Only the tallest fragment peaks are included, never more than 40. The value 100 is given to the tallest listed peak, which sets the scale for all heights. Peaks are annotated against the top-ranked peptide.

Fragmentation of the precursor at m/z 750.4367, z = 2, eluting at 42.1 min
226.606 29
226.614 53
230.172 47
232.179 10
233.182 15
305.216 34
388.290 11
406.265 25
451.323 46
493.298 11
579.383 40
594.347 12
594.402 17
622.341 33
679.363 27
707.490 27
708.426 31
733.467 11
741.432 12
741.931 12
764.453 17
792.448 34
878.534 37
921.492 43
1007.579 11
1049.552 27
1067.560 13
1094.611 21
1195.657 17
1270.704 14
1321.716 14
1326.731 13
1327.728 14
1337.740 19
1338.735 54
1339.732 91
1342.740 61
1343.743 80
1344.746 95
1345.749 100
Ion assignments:
451.323: y1
579.383: y2
708.426: y3
878.534: y5
1007.579: y6
1094.611: y7
406.265: b1
493.298: b2
622.341: b3
679.363: b4
792.448: b5
921.492: b6
1049.552: b7
594.347: a3
764.453: a5
741.432: prec-H2O 2+
741.931: prec-NH3 2+
305.216: cleaved tag
Best hit: (tmtpro)-TSEGLEQK(tmtpro) (almost certain, 99%)
Modified residues: a TMTpro tag on the N-terminus and a TMTpro tag on K8
Elemental formula: C52[13C]14H112N12[15N]4O22
Monoisotopic mass: 1498.8488 Da
Mass error: +6.7 ppm
Cleavages seen: 7 of 7
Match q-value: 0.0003
Source protein: Band 4.1-like protein 3 (Epb41l3, Q9WV92)

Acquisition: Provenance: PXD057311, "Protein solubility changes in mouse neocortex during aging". Material from Mus musculus was analysed. The study examines how protein solubility changes in mouse neocortex during aging, profiling the insoluble proteome (insolubilome) as a readout of proteostasis. Neocortex tissue fractions from mice of different ages were labelled with 18-plex TMT, pooled and fractionated, so every run contains all conditions. Sample details: run type: fraction series; material: neocortex; fraction: basic pH fraction 54. Peptides were generated by digestion with trypsin. The instrument in this experiment was Orbitrap Exploris 480; ions were fragmented by HCD.